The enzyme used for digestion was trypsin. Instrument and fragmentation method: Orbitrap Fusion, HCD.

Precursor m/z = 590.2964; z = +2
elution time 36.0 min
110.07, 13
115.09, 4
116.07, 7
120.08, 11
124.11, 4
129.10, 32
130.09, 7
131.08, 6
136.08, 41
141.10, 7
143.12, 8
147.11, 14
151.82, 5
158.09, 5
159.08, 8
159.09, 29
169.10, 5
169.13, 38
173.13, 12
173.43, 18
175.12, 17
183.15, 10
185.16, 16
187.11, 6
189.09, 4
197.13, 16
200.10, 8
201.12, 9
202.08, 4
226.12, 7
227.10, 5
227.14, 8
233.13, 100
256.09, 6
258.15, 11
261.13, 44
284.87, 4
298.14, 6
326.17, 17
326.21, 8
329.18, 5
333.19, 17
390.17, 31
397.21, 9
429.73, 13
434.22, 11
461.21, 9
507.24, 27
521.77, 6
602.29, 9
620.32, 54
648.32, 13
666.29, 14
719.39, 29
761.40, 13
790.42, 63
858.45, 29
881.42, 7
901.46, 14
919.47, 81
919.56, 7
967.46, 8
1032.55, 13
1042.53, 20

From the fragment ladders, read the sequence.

The 2+ precursor at m/z 590.2964 corresponds to a neutral mass of 1178.578 Da.

y-ion series, C-terminus onward, starting at 19.018 (water plus a proton):
y1 175.12: +156.10 = R
y ion 507.24: +332.12 = a gap, left open
y ion 620.32: +113.08 = L/I
y ion 719.39: +99.07 = V
y ion 790.42: +71.03 = A
y ion 919.47: +129.05 = E
y ion 1032.55: +113.08 = L/I
Spacing between the final y ion and MH+: 147.04 = M(+15.99)

b series | from N-terminus | start H+ (1.007):
b2 261.13: +260.12 = a gap, perhaps L/I + M(+15.99), or P + Y
b3 390.17: +129.04 = E
b4 461.21: +71.04 = A

From these steps alone: M[Oxidation]LEAVL[332.12 Da]R. I and L are not distinguished.

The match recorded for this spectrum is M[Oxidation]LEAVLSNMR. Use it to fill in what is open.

Gap 332.12 -> SNM (332.115)
Whole peptide: calculated 1178.579 Da, measured 1178.578.

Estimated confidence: high
Peak annotations: 175.12 = y(1), 507.24 = y(4), 620.32 = y(5), 719.39 = y(6), 790.42 = y(7), 919.47 = y(8), 1032.55 = y(9), 261.13 = b(2), 390.17 = b(3), 461.21 = b(4), 158.09 = y(1)-NH3, 901.46 = y(8)-H2O, 197.13 = b(2)-CH4SO, 326.17 = b(3)-CH4SO, 397.21 = b(4)-CH4SO, 233.13 = a(2), 173.13 = int(LS-CO), 201.12 = int(LS)